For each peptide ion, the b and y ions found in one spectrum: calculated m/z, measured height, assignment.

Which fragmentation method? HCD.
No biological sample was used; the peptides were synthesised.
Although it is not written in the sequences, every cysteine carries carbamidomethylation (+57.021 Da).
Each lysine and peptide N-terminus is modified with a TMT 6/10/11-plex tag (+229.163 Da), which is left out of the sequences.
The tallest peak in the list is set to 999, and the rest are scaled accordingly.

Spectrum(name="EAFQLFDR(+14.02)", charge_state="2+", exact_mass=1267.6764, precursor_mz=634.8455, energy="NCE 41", peak_list=[(189.135, 999, "y(1)"), (304.162, 40, "y(2)"), (359.213, 310, "b(1)"), (430.250, 340, "b(2)"), (451.230, 40, "y(3)"), (564.314, 40, "y(4)"), (577.318, 340, "b(3)"), (692.373, 30, "y(5)"), (705.377, 450, "b(4)"), (818.461, 130, "b(5)"), (839.441, 40, "y(6)"), (910.478, 120, "y(7)"), (965.529, 20, "b(6)"), (1080.556, 50, "b(7)")])

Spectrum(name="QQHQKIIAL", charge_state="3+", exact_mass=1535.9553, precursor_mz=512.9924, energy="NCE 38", peak_list=[(132.102, 53, "y(1)"), (203.139, 79, "y(2)"), (312.177, 395, "b(3)(2+)"), (358.229, 237, "b(1)"), (376.206, 999, "b(4)(2+)"), (486.287, 605, "b(2)"), (554.835, 342, "b(5)(2+)"), (611.377, 131, "b(6)(2+)"), (623.346, 368, "b(3)"), (751.405, 26, "b(4)"), (786.565, 79, "y(5)"), (914.624, 26, "y(6)")])

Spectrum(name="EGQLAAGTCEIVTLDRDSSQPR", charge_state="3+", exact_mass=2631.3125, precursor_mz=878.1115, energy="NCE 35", peak_list=[(175.119, 333, "y(1)"), (272.172, 226, "y(2)"), (359.213, 354, "b(1)"), (400.230, 97, "y(3)"), (416.234, 183, "b(2)"), (423.215, 892, "y(7)(2+)"), (480.728, 32, "y(8)(2+)"), (487.262, 43, "y(4)"), (537.270, 43, "y(9)(2+)"), (544.293, 376, "b(3)"), (574.294, 719, "y(5)"), (587.794, 43, "y(10)(2+)"), (637.328, 64, "y(11)(2+)"), (657.377, 408, "b(4)"), (689.321, 150, "y(6)"), (693.870, 279, "y(12)(2+)"), (728.414, 537, "b(5)"), (758.392, 32, "y(13)(2+)"), (799.451, 376, "b(6)"), (856.473, 999, "b(7)"), (917.442, 140, "y(16)(2+)"), (952.960, 204, "y(17)(2+)"), (957.520, 204, "b(8)"), (960.449, 32, "y(8)"), (972.507, 129, "b(16)(2+)"), (988.479, 311, "y(18)(2+)"), (1030.020, 408, "b(17)(2+)"), (1045.021, 236, "y(19)(2+)"), (1073.533, 86, "y(9)"), (1109.050, 54, "y(20)(2+)"), (1117.052, 64, "b(19)(2+)"), (1117.551, 140, "b(9)"), (1137.561, 537, "y(21)(2+)"), (1174.581, 64, "y(10)"), (1181.081, 226, "b(20)(2+)"), (1229.608, 290, "b(21)(2+)"), (1246.594, 333, "b(10)"), (1359.678, 150, "b(11)"), (1458.746, 54, "b(12)"), (1787.905, 75, "b(15)")])

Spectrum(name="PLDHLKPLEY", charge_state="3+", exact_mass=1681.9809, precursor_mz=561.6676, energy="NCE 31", peak_list=[(182.081, 20, "y(1)"), (311.124, 20, "y(2)"), (346.700, 150, "b(4)(2+)"), (403.242, 30, "b(5)(2+)"), (424.208, 10, "y(3)"), (440.307, 10, "b(2)"), (521.261, 170, "y(4)"), (555.334, 220, "b(3)"), (564.834, 20, "y(7)(2+)"), (581.871, 999, "b(6)(2+)"), (686.939, 20, "b(8)(2+)"), (692.393, 130, "b(4)"), (751.461, 40, "b(9)(2+)"), (805.477, 30, "b(5)"), (878.518, 130, "y(5)"), (991.603, 30, "y(6)")])

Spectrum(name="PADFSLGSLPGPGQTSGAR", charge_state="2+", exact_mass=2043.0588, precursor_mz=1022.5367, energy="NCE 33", peak_list=[(175.119, 130, "y(1)"), (246.156, 10, "y(2)"), (303.178, 40, "y(3)"), (327.223, 10, "b(1)"), (390.210, 50, "y(4)"), (398.260, 170, "b(2)"), (491.257, 50, "y(5)"), (513.287, 999, "b(3)"), (619.316, 10, "y(6)"), (660.355, 130, "b(4)"), (676.337, 10, "y(7)"), (747.387, 130, "b(5)"), (773.390, 50, "y(8)"), (830.411, 40, "y(9)"), (860.472, 110, "b(6)"), (917.493, 70, "b(7)"), (927.464, 440, "y(10)"), (1004.525, 210, "b(8)"), (1040.548, 60, "y(11)"), (1117.609, 190, "b(9)"), (1127.580, 40, "y(12)"), (1184.602, 100, "y(13)"), (1271.683, 30, "b(11)"), (1297.686, 40, "y(14)"), (1384.718, 50, "y(15)"), (1531.786, 100, "y(16)"), (1646.813, 10, "y(17)")])